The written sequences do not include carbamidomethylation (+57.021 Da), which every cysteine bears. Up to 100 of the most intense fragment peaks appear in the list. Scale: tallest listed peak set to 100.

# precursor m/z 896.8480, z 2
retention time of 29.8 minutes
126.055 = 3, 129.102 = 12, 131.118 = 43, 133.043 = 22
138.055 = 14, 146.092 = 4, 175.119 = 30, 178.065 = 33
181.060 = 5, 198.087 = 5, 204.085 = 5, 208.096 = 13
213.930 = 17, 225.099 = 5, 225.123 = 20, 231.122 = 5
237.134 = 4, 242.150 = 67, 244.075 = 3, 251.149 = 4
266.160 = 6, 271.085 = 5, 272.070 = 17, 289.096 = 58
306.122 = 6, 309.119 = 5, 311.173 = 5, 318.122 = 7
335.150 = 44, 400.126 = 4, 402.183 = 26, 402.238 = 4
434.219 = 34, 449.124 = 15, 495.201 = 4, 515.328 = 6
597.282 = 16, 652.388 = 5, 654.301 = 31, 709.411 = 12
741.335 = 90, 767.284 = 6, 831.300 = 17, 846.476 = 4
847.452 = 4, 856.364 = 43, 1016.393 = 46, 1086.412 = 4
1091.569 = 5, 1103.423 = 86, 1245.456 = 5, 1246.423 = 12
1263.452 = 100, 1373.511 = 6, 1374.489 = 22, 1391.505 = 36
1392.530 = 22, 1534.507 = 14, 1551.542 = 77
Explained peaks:
y1 175.119
y2 335.150
y3 434.219
y4 597.282
y5 654.301
y6 741.335
y7 856.364
y8 1016.393
y9 1103.423
y10 1263.452
y11 1391.505
y12 1551.542
b2 242.150
b3 402.183
y2-NH3 318.122
y10-NH3 1246.423
y11-H2O 1373.511
y11-NH3 1374.489
y12-NH3 1534.507
y13-H2O 2+ 831.300
b2-NH3 225.123
internal-QC 289.096
internal-CQC 449.124
C(cam) immonium 133.043
Suggested sequence: LQCQCSCDSGYVCR
Est. probability: 99%
Other possibilities: -
Chemical formula: C68H109N23O26S4
Error: +1.0 ppm
Bond coverage: 12 of 13
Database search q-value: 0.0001
Source protein: Uncharacterized protein (DPMN_031324, A0A9D4RH80)
Observed mass: 1791.681 Da

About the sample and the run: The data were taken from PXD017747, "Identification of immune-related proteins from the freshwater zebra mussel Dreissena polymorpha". Taxonomy: Dreissena polymorpha. The protein sample was treated with trypsin for digestion. The spectra were recorded on Q Exactive HF.